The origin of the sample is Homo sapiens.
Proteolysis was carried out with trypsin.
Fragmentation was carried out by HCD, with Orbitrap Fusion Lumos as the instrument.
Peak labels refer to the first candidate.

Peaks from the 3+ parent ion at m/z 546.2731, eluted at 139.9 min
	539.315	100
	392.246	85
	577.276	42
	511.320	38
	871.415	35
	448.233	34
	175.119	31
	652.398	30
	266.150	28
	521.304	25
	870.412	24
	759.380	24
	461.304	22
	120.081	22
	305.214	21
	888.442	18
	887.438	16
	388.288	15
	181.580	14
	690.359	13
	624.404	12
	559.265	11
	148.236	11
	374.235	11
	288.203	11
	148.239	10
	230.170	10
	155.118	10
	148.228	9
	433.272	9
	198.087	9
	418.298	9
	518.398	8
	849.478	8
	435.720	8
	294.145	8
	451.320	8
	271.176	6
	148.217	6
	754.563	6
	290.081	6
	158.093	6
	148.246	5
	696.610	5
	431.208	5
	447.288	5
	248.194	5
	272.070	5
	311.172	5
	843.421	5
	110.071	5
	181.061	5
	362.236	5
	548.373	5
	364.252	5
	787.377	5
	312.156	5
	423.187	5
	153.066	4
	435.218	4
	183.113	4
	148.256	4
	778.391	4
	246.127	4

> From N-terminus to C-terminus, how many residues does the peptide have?
Peptide length = 10 residues.

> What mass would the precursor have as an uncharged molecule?
1635.797 Da, the result of (m/z minus 1.00728) times 3.

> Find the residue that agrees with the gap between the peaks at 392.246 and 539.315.
Here the gap is 147.069, a match for phenylalanine (F) with its residue mass of 147.068.

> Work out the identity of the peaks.
y1 +R (175.12), y2 +L (288.20), y3 +C[+57.0215] (448.23), y4 +E (577.28), y5 +L (690.36), b1 +[+304.2071]-S (392.25), b2 +F (539.32), b3 +L (652.40), y1-NH3 (158.09), y2-NH3 (271.18), y3-NH3 (431.21), y4-H2O (559.27), y6-H3PO4 (759.38), y7-H3PO4 (887.44), b2-H2O (521.30), b5-H3PO4 (849.48), a1 (364.25), a2 (511.32), a3 (624.40), int. EC[+57.0215]-H2O (272.07), int. EC[+57.0215] (290.08), Imm-F (120.08), tag ion (305.21)

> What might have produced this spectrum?
1. [+304.2071]-SFLQS[+79.9663]LEC[+57.0215]LR (0.99)

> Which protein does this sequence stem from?
Uncharacterized protein C11orf96 (C11orf96, Q7Z7L8), residues 82 to 91.

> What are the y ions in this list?
y1, y2, y3, y4 and y5.

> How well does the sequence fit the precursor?
Taking 546.2745 as the calculated m/z, the error equals -2.5 ppm.

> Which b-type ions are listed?
b1, b2 and b3.